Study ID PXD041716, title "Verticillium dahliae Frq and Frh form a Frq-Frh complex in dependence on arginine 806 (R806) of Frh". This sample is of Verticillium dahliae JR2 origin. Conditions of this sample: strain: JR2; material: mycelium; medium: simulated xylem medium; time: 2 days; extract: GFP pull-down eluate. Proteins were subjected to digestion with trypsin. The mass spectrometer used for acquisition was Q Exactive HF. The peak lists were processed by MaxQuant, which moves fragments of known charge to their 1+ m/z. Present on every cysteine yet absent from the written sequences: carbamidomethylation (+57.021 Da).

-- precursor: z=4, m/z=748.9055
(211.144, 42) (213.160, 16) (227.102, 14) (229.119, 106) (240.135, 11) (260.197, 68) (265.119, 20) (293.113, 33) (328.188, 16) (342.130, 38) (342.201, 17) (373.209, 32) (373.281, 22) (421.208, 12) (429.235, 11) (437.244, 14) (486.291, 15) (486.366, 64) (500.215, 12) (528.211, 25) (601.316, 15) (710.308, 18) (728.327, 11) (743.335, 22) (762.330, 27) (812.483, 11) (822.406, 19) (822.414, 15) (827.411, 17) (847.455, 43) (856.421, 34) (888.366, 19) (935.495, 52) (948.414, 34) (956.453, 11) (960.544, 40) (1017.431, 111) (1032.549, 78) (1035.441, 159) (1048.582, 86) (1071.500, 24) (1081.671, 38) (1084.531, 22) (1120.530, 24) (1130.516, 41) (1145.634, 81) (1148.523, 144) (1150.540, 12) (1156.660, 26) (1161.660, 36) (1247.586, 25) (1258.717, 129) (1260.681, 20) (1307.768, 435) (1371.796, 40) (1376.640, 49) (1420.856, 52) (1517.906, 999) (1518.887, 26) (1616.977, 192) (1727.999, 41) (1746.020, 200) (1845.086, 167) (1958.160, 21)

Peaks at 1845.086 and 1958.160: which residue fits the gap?
The spacing comes out at 113.074. That corresponds to leucine or isoleucine (L/I), residue mass 113.084.

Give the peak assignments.
260.197 (y2 +IK); 373.281 (y3 +L); 486.366 (y4 +I); 812.483 (y7 +PND); 1081.671 (y9 +LR); 1307.768 (y11 +PE); 1420.856 (y12 +L); 1517.906 (y13 +P); 1616.977 (y14 +V); 1746.020 (y15 +E); 1845.086 (y16 +V); 1958.160 (y17 +I); 293.113 (b2 +YE); 421.208 (b3 +K); 762.330 (b6 +PED); 948.414 (b7 +W); 1035.441 (b8 +S); 1148.523 (b9 +I); 1247.586 (b10 +V); 1376.640 (b11 +E); 1727.999 (y15-H2O); 1017.431 (b8-H2O); 1130.516 (b9-H2O); 265.119 (a2); 1120.530 (a9); 211.144 (internal-PL); 213.160 (internal-IV); 227.102 (internal-PE); 229.119 (internal-VE); 328.188 (internal-VEV); 342.130 (internal-PED); 342.201 (internal-IVE); 429.235 (internal-SIVE); 528.211 (internal-PEDW); 728.327 (internal-PEDWSI)

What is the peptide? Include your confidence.
YEKPEDWSIVEVPLPELRPNDILIK
Probability correct: 99%
Could also be: none close

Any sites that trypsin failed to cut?
No, none.

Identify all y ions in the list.
y2, y3, y4, y7, y9, y11, y12, y13, y14, y15, y16 and y17.

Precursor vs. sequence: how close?
Theoretical m/z = 748.9062, thus error = -0.9 ppm.